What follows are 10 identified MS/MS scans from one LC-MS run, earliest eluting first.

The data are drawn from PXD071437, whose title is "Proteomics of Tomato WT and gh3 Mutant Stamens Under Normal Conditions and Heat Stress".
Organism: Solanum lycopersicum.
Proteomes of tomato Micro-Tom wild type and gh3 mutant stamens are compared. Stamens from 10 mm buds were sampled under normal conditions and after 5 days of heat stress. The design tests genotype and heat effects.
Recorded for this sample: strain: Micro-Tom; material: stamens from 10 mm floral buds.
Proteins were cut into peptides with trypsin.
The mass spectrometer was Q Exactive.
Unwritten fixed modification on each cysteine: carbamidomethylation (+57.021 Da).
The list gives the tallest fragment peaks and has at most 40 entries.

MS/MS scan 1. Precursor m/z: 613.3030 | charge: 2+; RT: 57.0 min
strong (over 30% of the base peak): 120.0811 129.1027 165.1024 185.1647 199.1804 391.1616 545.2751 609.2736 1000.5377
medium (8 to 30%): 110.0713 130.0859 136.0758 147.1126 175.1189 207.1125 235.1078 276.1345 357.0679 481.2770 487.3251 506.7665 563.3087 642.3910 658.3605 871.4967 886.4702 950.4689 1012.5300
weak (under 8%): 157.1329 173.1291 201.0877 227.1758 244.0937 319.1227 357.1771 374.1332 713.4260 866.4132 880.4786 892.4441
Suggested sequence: FQDLLPAM[+15.9949]M[+15.9949]K
Confidence: 90%
Modifications: oxidation on M8 and oxidation on M9 | Matched intensity: 49% | Observed mass: 1224.591 Da | Order not fixed by the main ion series: F1-Q2, P6-M9
Identified fragments: y1 (147.1126), y5 (609.2736), y8 (950.4689), b2 (276.1345), b3 (391.1616), y1-18 (129.1027), y1-17 (130.0859), y5-64 (545.2751), y6-64 (658.3605), y8-64 (886.4702), b3-17 (374.1332), int QDL (357.1771), imm F (120.0811)

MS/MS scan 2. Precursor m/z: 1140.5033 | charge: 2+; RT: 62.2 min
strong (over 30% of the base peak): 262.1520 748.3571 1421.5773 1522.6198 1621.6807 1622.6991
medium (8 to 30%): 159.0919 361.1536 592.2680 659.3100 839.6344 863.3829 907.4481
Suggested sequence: SSWAQVVTGEQEDDGVNTDSR
Confidence: 90%
Modifications: none | Matched intensity: 80% | Observed mass: 2278.992 Da | Order not fixed by the main ion series: S1-W3, A4-V6, G9-D13, G15-V16, N17-D19, S20-R21
Identified fragments: y2 (262.1520), y5 (592.2680), y7 (748.3571), y8 (863.3829), y13 (1421.5773), y14 (1522.6198), y15 (1621.6807), b3 (361.1536), b6 (659.3100), imm W (159.0919)

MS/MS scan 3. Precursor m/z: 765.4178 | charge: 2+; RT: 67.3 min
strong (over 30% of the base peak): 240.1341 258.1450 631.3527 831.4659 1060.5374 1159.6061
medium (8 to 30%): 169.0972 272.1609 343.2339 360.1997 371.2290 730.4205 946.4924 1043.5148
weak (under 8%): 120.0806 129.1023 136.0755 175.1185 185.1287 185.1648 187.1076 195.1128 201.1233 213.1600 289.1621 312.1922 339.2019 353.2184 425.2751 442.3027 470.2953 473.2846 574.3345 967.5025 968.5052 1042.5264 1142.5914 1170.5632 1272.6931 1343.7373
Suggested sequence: VSALVNDTVGTLAGGR
Confidence: 99%
Modifications: none | Matched intensity: 95% | Observed mass: 1528.821 Da | Order not fixed by the main ion series: V1-S2
Identified fragments: y1 (175.1185), y3 (289.1621), y4 (360.1997), y5 (473.2846), y6 (574.3345), y7 (631.3527), y8 (730.4205), y9 (831.4659), y10 (946.4924), y11 (1060.5374), y12 (1159.6061), y13 (1272.6931), y14 (1343.7373), b2 (187.1076), b3 (258.1450), b4 (371.2290), b5 (470.2953), y11-18 (1042.5264), y11-17 (1043.5148), y12-17 (1142.5914), b2-18 (169.0972), b3-18 (240.1341), b4-18 (353.2184), a4 (343.2339), a5 (442.3027), int AL (185.1287), int LV-28 (185.1648), int TV (201.1233), int LV (213.1600), int SAL (272.1609)

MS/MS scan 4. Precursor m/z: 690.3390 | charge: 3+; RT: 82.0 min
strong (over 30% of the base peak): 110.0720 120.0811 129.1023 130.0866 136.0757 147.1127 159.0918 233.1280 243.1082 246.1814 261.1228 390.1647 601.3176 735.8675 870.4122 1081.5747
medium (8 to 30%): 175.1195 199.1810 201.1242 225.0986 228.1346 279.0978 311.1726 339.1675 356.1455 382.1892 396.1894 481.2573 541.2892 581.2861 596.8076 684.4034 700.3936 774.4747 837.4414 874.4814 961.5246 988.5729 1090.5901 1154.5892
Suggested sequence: QNLGWPYEPFHVPEEVK
Confidence: 99%
Modifications: none | Matched intensity: 77% | Observed mass: 2067.995 Da | Order not fixed by the main ion series: Q1-N2, L3-W5, P6-E8, P9-F10, P13-E15
Identified fragments: y1 (147.1127), y2 (246.1814), y5 (601.3176), y6 (700.3936), y7 (837.4414), y9 (1081.5747), y9^2 (541.2892), y12^2 (735.8675), b2 (243.1082), y1-18 (129.1023), y1-17 (130.0866), y10-18^2 (596.8076), b2-18 (225.0986), b3-17 (339.1675), b4-17 (396.1894), b5-18 (581.2861), int NL (228.1346), int PY-28 (233.1280), int PY (261.1228), int PEE (356.1455), int PFH (382.1892), int PYE (390.1647), int PFHV (481.2573), imm H (110.0720), imm F (120.0811), imm Y (136.0757), imm W (159.0918)

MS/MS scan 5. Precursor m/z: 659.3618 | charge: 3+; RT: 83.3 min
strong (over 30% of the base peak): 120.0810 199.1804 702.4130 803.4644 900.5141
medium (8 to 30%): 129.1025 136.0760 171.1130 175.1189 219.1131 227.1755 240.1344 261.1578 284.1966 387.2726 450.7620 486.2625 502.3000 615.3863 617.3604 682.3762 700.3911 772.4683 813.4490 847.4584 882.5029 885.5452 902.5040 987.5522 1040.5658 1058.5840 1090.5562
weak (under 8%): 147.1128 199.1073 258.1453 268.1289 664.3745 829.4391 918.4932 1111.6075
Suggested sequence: EKVETIFAASPTSLDVLR
Confidence: 99%
Modifications: none | Matched intensity: 70% | Observed mass: 1975.064 Da | Order not fixed by the main ion series: E1-K2, V3-E4, T5-I6, V16-L17
Identified fragments: y1 (175.1189), y3 (387.2726), y4 (502.3000), y5 (615.3863), y6 (702.4130), y7 (803.4644), y8 (900.5141), y8^2 (450.7620), y9 (987.5522), y10 (1058.5840), b2 (258.1453), b4 (486.2625), b6 (700.3911), b7 (847.4584), b8 (918.4932), y8-18 (882.5029), y10-18 (1040.5658), y11-18 (1111.6075), b2-18 (240.1344), b6-18 (682.3762), b7-18 (829.4391), int PT-28 (171.1130), int PT (199.1073), int FA (219.1131), imm F (120.0810)

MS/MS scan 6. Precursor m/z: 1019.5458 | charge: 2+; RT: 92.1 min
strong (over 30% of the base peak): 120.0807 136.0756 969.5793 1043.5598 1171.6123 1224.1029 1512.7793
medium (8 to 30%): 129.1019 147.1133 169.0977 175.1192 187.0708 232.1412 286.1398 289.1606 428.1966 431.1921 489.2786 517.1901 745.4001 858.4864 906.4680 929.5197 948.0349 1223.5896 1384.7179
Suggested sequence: LLPAMQNVQNALNAASLGGR
Confidence: 99%
Modifications: none | Matched intensity: 52% | Observed mass: 2037.077 Da | Order not fixed by the main ion series: P3-M5, N7-V8, N13-A15, S16-L17
Identified fragments: y1 (175.1192), y2 (232.1412), y3 (289.1606), y5 (489.2786), y8 (745.4001), y9 (858.4864), y10 (929.5197), y11 (1043.5598), y12 (1171.6123), y14 (1384.7179), y15 (1512.7793), y18^2 (906.4680), int PA (169.0977), int PAMQ (428.1966)

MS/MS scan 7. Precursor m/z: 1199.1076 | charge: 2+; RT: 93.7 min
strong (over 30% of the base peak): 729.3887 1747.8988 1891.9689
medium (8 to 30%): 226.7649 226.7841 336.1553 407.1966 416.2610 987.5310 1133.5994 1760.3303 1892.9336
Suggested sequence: TYAAVGSPEFQLFSAVPSEGIAR
Confidence: 90%
Modifications: none | Matched intensity: 77% | Observed mass: 2396.201 Da | Order not fixed by the main ion series: T1-A3, G6-S7, P8-L12, F13-V16, P17-E19, G20-R23
Identified fragments: y4 (416.2610), y7 (729.3887), y11 (1133.5994), y16 (1747.8988), y18 (1891.9689), b3 (336.1553), b4 (407.1966)

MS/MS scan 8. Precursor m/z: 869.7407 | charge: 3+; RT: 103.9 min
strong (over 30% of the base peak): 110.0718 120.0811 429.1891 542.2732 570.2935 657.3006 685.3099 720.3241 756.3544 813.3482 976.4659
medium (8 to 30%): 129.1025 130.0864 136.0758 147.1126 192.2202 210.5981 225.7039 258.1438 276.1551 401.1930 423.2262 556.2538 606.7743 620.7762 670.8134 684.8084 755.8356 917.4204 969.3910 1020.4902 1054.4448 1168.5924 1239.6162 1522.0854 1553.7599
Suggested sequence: SGFHIDPYHGEQAADLLADFFEK
Confidence: 99%
Modifications: none | Matched intensity: 84% | Observed mass: 2606.200 Da | Order not fixed by the main ion series: S1-H4, P7-Y8
Identified fragments: y1 (147.1126), y2 (276.1551), y3 (423.2262), y4 (570.2935), y5 (685.3099), y6 (756.3544), y10 (1168.5924), y11 (1239.6162), y14 (1553.7599), b4 (429.1891), b5 (542.2732), b6 (657.3006), b8 (917.4204), b10^2 (556.2538), b11^2 (620.7762), b12^2 (684.8084), b13^2 (720.3241), b14^2 (755.8356), b15^2 (813.3482), y1-18 (129.1025), y1-17 (130.0864), y2-18 (258.1438), a4 (401.1930), imm H (110.0718), imm F (120.0811), imm Y (136.0758)

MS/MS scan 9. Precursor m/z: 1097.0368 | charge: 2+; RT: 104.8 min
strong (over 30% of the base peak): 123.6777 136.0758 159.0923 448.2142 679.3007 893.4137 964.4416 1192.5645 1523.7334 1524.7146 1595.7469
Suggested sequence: ATLPDTASMIDLASNMISEGR
Confidence: 90%
Modifications: none | Matched intensity: 49% | Observed mass: 2192.059 Da | Order not fixed by the main ion series: A1-A7, S8-I10, D11-L12, S14-I17, S18-R21
Identified fragments: y4 (448.2142), y8 (893.4137), y9 (964.4416), y11 (1192.5645), y14 (1523.7334)

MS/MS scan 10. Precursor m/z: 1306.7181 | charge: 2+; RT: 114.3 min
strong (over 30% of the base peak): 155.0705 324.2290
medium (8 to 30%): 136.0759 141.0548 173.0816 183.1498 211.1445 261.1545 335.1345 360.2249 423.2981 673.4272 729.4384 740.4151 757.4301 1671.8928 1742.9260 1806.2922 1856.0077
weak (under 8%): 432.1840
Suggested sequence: NGYPILVIAEDIEQEALATLVVNK
Confidence: 90%
Modifications: none | Matched intensity: 60% | Observed mass: 2611.422 Da | Order not fixed by the main ion series: N1-Y3, I5-V7, E10-A18, T19-V21, N23-K24
Identified fragments: y2 (261.1545), y3 (360.2249), y6 (673.4272), y15 (1671.8928), y16 (1742.9260), y17 (1856.0077), b3 (335.1345), b4 (432.1840), b7 (757.4301), int PI-28 (183.1498), int PI (211.1445), int PIL (324.2290), int PILV (423.2981), imm Y (136.0759)